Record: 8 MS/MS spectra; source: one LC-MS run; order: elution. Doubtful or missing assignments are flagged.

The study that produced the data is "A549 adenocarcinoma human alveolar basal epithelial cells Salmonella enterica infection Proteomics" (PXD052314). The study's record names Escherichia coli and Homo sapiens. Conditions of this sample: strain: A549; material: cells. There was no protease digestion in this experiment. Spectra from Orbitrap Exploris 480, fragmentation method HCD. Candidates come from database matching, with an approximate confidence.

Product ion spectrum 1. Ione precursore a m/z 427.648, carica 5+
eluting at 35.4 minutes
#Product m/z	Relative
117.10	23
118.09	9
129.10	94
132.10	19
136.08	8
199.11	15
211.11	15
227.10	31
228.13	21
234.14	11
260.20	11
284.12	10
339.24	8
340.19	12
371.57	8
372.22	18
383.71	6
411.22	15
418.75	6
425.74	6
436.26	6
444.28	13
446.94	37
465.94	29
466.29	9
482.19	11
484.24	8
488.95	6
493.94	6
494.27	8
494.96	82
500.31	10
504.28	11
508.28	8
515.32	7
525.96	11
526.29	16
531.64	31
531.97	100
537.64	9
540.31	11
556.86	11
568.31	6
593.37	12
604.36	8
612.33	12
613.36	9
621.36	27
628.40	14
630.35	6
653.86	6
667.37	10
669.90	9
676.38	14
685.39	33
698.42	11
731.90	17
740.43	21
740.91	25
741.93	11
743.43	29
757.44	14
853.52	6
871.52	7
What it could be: no peptide assigned

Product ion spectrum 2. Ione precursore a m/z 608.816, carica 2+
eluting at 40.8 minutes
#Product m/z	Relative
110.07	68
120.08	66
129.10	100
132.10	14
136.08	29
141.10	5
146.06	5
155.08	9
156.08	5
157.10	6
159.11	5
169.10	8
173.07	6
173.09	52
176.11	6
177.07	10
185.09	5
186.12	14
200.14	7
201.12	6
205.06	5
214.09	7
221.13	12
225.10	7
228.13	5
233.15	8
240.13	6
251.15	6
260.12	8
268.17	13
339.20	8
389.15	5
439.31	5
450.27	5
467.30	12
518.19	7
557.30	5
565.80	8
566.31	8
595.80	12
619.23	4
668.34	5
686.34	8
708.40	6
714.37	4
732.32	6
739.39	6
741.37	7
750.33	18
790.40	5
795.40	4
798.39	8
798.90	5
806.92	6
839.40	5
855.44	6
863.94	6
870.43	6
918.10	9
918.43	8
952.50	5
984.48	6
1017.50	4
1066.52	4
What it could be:
1) KAPGIPSGM(ox)ETL, probable
Calculated monoisotopic mass: 1215.6169 Da
Intensity explained: 15%
Order taken from the database: K1-A2, P3-I5, P6-G8
Explained peaks: 132.10 -> y1, 200.14 -> b2, 233.15 -> y2, 439.31 -> a5, 450.27 -> b5-NH3, 467.30 -> b5, 686.34 -> y7-CH4SO, 708.40 -> b8, 732.32 -> y7-H2O, 750.33 -> y7, 855.44 -> b9, 984.48 -> b10, 1017.50 -> y10

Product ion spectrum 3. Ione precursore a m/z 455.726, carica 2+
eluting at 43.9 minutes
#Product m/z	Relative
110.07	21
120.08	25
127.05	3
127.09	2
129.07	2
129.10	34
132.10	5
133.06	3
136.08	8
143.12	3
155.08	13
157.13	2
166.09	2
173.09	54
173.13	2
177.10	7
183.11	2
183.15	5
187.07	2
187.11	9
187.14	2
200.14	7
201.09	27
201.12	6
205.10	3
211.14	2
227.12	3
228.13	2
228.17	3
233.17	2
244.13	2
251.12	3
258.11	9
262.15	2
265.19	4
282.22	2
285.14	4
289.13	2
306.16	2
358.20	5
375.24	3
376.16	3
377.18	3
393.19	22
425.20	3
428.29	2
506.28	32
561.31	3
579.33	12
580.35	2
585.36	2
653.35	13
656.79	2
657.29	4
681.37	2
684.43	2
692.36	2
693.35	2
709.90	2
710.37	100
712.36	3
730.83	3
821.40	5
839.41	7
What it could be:
1) AEGFISRM, secure
Calculated monoisotopic mass: 909.4378 Da
Intensity explained: 61%
Order taken from the database: R7-M8
Explained peaks: 120.08 -> F immonium, 173.09 -> a2, 173.13 -> int. IS-CO, 177.10 -> int. GF-CO, 183.11 -> int. IS-H2O, 201.09 -> b2, 201.12 -> int. IS, 205.10 -> int. GF, 258.11 -> b3, 289.13 -> y2-NH3, 306.16 -> y2, 376.16 -> y3-NH3, 393.19 -> y3, 506.28 -> y4, 653.35 -> y5, 692.36 -> y6-H2O, 693.35 -> y6-NH3, 710.37 -> y6, 821.40 -> y7-H2O, 839.41 -> y7

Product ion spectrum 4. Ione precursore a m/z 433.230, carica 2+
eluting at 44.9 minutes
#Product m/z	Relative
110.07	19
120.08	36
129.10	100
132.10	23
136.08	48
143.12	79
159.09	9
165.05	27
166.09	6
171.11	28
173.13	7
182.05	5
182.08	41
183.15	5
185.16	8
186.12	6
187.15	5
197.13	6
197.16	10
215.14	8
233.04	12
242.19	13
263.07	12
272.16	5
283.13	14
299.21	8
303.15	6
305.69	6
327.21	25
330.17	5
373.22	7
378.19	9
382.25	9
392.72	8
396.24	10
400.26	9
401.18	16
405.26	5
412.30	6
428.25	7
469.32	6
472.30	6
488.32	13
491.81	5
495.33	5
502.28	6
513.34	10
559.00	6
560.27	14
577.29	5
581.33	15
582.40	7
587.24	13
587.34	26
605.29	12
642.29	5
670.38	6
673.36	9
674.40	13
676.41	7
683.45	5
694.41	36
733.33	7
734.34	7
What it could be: unknown

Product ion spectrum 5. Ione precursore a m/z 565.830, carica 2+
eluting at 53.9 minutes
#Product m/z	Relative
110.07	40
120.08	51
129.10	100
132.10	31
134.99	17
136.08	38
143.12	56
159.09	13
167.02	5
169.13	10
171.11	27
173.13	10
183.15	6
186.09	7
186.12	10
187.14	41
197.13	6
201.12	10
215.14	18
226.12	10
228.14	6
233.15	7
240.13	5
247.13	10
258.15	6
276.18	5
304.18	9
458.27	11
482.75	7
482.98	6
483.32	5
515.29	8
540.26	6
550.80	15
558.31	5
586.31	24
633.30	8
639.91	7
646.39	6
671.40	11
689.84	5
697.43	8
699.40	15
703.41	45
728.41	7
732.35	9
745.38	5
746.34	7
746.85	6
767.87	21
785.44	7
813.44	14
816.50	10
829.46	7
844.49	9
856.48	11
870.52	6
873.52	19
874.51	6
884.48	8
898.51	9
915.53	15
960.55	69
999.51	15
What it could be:
1) AVSGLGSRGLTL, secure
Calculated monoisotopic mass: 1129.6455 Da
Intensity explained: 33%
Order taken from the database: A1-V2, S7-R8, G9-L10
Explained peaks: 132.10 -> y1, 143.12 -> a2, 171.11 -> b2, 215.14 -> y2-H2O, 228.14 -> int. GLG, 233.15 -> y2, 240.13 -> b3-H2O, 258.15 -> b3, 646.39 -> y6, 703.41 -> y7, 728.41 -> b8, 816.50 -> y8, 856.48 -> y9-NH3, 870.52 -> a10, 873.52 -> y9, 898.51 -> b10, 960.55 -> y10

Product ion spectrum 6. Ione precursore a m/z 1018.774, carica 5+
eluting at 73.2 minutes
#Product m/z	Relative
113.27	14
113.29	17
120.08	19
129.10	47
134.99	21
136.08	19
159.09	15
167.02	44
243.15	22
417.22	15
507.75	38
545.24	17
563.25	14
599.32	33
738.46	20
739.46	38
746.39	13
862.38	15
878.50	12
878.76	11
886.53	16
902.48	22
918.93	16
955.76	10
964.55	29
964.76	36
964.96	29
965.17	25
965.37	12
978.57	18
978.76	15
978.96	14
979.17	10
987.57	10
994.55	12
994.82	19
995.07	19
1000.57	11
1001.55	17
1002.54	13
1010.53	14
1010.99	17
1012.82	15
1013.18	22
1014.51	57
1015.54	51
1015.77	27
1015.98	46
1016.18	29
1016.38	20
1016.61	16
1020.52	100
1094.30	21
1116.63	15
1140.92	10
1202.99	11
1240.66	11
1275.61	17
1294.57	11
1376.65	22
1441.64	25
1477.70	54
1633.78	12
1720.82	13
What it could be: no confident match

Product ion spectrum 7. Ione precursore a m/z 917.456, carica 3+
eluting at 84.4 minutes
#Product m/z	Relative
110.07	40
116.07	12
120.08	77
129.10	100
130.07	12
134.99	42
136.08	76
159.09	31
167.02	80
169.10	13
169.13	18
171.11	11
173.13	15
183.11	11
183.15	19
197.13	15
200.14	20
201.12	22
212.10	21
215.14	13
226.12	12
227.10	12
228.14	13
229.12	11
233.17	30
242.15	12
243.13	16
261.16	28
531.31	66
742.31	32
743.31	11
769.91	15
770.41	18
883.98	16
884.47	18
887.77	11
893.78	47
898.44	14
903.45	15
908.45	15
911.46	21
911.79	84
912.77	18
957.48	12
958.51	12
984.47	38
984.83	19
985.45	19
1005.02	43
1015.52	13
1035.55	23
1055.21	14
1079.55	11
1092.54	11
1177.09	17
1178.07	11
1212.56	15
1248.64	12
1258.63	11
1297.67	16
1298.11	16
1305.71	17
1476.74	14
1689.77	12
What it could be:
1) RGYSYDLEVEQAYDLARRAIYQA, uncertain
Explained peaks: 136.08 -> Y immonium, 531.31 -> y9^2+, 742.31 -> b6, 769.91 -> y13^2+, 770.41 -> y13^2+ iso1, 883.98 -> y15^2+, 911.46 -> prec-H2O^3+, 911.79 -> prec-NH3^3+, 1005.02 -> y17^2+, 1177.09 -> b20-NH3^2+, 1212.56 -> b10, 1258.63 -> b21-NH3^2+, 1689.77 -> b14

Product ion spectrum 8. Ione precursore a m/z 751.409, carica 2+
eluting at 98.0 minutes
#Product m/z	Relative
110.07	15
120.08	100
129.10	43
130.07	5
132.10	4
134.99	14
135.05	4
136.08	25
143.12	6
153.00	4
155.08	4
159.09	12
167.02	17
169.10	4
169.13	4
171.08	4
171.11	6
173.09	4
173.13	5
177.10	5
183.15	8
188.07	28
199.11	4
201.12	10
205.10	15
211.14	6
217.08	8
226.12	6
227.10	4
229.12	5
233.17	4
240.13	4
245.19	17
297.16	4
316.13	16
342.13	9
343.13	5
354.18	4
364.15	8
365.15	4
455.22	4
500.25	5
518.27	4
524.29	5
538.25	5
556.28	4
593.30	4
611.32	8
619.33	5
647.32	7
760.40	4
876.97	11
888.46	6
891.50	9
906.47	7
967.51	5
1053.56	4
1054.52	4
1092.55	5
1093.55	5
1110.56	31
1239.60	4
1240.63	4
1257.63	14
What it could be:
1) AVGPAQSPPTFGFLL, probable
Calculated monoisotopic mass: 1500.7977 Da
Intensity explained: 41%
Order taken from the database: A1-V2, G3-Q6, P8-T10, F11-G12
Explained peaks: 120.08 -> F immonium, 132.10 -> y1, 143.12 -> a2, 171.11 -> b2, 226.12 -> int. GPA, 245.19 -> y2, 354.18 -> int. GPAQ, 500.25 -> int. PPTFG, 524.29 -> b6, 593.30 -> b7-H2O, 611.32 -> b7, 647.32 -> int. PPTFGF, 888.46 -> b10-H2O, 891.50 -> y8, 906.47 -> b10, 1092.55 -> b12-H2O, 1093.55 -> b12-H2O iso1, 1110.56 -> b12, 1257.63 -> b13